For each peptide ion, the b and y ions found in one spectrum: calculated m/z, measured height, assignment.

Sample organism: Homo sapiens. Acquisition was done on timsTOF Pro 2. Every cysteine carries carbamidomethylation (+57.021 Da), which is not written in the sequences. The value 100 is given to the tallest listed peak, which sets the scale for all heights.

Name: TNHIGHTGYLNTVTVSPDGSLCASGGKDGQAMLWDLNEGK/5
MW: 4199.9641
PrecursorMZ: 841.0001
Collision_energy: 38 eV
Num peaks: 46
333.177 11 y3
353.157 24 b3
409.699 69 b8++
431.209 62 y7++
447.220 87 y4
466.241 58 b4
487.751 30 y8++
491.230 100 b9++
523.262 43 b5
547.773 27 b10++
553.271 15 y9++
560.304 65 y5
604.794 79 b11++
655.318 51 b12++
675.331 67 y6
704.852 42 b13++
738.843 73 y13++
755.376 48 b14++
761.369 93 b7
804.910 27 b15++
831.401 31 y15++
848.426 31 b16++
859.912 63 y16++
861.410 55 y7
903.428 88 y17++
938.947 57 y18++
954.466 24 b18++
974.494 25 y8
981.454 25 b9
1018.962 30 y19++
1026.493 37 b20++
1075.504 51 y20++
1094.538 25 b10
1105.535 23 y9
1147.531 11 y22++
1176.572 45 y10
1205.044 13 y23++
1253.570 23 y24++
1297.087 47 y25++
1299.106 13 b26++
1309.628 24 b12
1408.697 11 b13
1420.667 78 b28++
1509.745 12 b14
1608.813 25 b15
1614.246 26 b32++

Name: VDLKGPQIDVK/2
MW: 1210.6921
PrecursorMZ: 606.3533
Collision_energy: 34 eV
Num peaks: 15
215.103 84 b2
246.181 35 y2
361.208 33 y3
513.303 49 b5
602.351 36 y5
610.356 25 b6
699.404 45 y6
738.414 18 b7
756.425 100 y7
851.499 18 b8
884.520 50 y8
966.525 48 b9
997.604 30 y9
1065.594 24 b10
1112.631 20 y10

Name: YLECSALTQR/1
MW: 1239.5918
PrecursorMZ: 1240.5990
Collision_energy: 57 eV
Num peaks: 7
404.225 100 y3
406.197 49 b3
588.346 48 y5
675.378 29 y6
724.297 13 b6
835.409 14 y7
837.381 55 b7

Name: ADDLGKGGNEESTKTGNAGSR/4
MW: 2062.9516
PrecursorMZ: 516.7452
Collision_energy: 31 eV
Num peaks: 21
262.151 24 y2
302.098 15 b3
319.172 9 y3
390.210 21 y4
395.712 15 y8++
489.752 25 y10++
504.252 37 y5
554.273 18 y11++
561.274 24 y6
600.299 18 b6
618.794 20 y12++
662.322 100 y7
675.816 10 y13++
704.327 7 y14++
732.837 35 y15++
790.417 12 y8
796.885 15 y16++
828.385 8 b9
891.464 13 y9
978.496 10 y10
1107.539 3 y11

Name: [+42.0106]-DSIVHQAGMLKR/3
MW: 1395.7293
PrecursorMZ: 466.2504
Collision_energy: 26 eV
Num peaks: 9
402.231 95 y7++
416.298 100 y3
470.761 28 y8++
520.295 76 y9++
547.338 55 y4
576.837 48 y10++
604.360 49 y5
675.397 42 y6
803.456 27 y7

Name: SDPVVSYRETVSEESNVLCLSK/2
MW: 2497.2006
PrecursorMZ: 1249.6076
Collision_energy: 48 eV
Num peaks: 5
347.229 29 y3
507.260 100 y4
620.344 84 y5
920.487 16 y8
1033.495 16 b9

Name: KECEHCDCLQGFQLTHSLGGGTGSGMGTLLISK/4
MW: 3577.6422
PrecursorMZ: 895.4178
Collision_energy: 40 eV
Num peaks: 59
342.642 33 b5++
347.229 33 y3
422.657 31 b6++
431.757 35 y8++
460.313 27 y4
480.171 87 b7++
503.784 31 y10++
532.294 37 y11++
560.186 69 b8++
573.397 16 y5
582.818 6 y12++
616.728 100 b9++
668.350 22 y15++
674.445 13 y6
680.758 58 b10++
684.277 31 b5
709.268 24 b11++
731.466 60 y7
768.409 26 y17++
782.802 9 b12++
836.938 34 y18++
846.832 28 b13++
862.507 28 y8
887.462 16 y19++
903.374 12 b14++
919.528 32 y9
944.004 16 y20++
953.898 8 b15++
959.335 16 b7
1006.560 37 y10
1008.033 6 y21++
1022.427 34 b16++
1063.582 30 y11
1110.078 33 y23++
1119.365 42 b8
1122.485 6 b18++
1150.996 23 b19++
1164.629 37 y12
1174.107 37 y24++
1179.507 6 b20++
1208.017 15 b21++
1221.651 16 y13
1230.649 12 y25++
1232.449 33 b9
1258.541 28 b22++
1278.672 22 y14
1287.052 55 b23++
1310.665 8 y26++
1330.568 33 b24++
1335.694 6 y15
1359.079 19 b25++
1368.178 14 y27++
1417.529 6 b11
1448.193 15 y28++
1448.778 33 y16
1453.110 6 b27++
1535.810 20 y17
1564.598 13 b12
1692.656 15 b13